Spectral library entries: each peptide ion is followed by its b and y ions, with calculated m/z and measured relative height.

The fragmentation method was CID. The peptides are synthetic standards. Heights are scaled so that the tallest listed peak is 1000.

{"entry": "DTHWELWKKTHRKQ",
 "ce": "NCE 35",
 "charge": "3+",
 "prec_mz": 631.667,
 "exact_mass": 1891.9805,
 "mz": [770.4308, 612.8116, 612.8698, 669.2627, 669.3791, 677.3911, 838.9603, 568.3314, 873.9630, 797.4741, 354.1408, 399.2407, 540.2201, 556.3278, 782.3468, 968.4261, 809.9155, 663.3355, 1096.5210, 431.2725, 463.2881, 731.8649, 335.1350, 335.1932, 275.1714, 925.5690, 217.0819, 284.6693, 1224.6160, 1224.7324, 270.6137, 1111.6483, 889.4841, 216.1399],
 "RelativeIntensity": [1000, 339, 339, 283, 283, 276, 178, 155, 132, 94, 83, 74, 68, 67, 61, 52, 48, 34, 32, 31, 26, 18, 17, 17, 17, 15, 14, 10, 8, 8, 4, 4, 3, 1],
 "assignment": ["y11++", "b9++", "y9++", "b5", "y5", "y10++", "y12++", "y4", "b13++", "y6", "b3", "y6++", "b4", "y8++", "b6", "b7", "b12++", "b10++", "b8", "y3", "y7++", "b11++", "b5++", "y5++", "y2", "y7", "b2", "y4++", "b9", "y9", "b4++", "y8", "y13++", "y3++"]}

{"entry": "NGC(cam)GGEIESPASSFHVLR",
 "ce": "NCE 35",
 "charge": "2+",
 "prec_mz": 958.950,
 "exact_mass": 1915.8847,
 "mz": [1013.5527, 1100.5847, 1229.6273, 1342.7114, 671.3987, 845.4628, 901.9282, 758.4308, 904.3465, 1742.7803, 873.4174, 524.3303, 1585.7969, 1629.6962, 817.3145, 1530.6278, 793.4021, 916.4999, 1471.7540, 688.2719, 387.2714, 1528.7754, 1072.4364, 1159.4684, 575.1879, 1393.5688, 764.8914, 288.2030, 332.1023, 736.3806, 1246.5005, 615.3173, 550.7960, 507.2800, 1001.3993, 389.1238, 815.3517, 446.1452],
 "RelativeIntensity": [1000, 929, 745, 417, 198, 192, 143, 142, 141, 133, 132, 120, 112, 106, 75, 68, 67, 65, 59, 55, 48, 44, 34, 32, 32, 30, 29, 25, 21, 16, 16, 7, 7, 7, 7, 5, 3, 3],
 "assignment": ["y9", "y10", "y11", "y12", "y5", "y7", "y17++", "y6", "b9", "b17", "y16++", "y4", "y15", "b16", "b8", "b15", "y15++", "y8", "y13", "b7", "y3", "y14", "b11", "b12", "b6", "b14", "y14++", "y2", "b3", "y13++", "b13", "y11++", "y10++", "y9++", "b10", "b4", "b16++", "b5"]}

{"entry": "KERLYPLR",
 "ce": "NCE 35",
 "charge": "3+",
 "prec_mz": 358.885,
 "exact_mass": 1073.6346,
 "mz": [473.7771, 385.2558, 175.1190, 409.2558, 193.1315, 345.7003, 288.2030, 394.2267, 414.2459, 264.1686, 450.7687, 331.2052, 548.3191, 274.6632, 661.4032, 258.1448, 527.3300, 690.3933, 207.6266, 144.6051, 787.4461, 817.5043],
 "RelativeIntensity": [1000, 589, 189, 118, 113, 110, 83, 73, 65, 48, 48, 44, 25, 25, 12, 7, 7, 6, 5, 2, 2, 1],
 "assignment": ["y7++", "y3", "y1", "y6++", "y3++", "b5++", "y2", "b6++", "b3", "b4++", "b7++", "y5++", "y4", "y4++", "y5", "b2", "b4", "b5", "b3++", "y2++", "b6", "y6"]}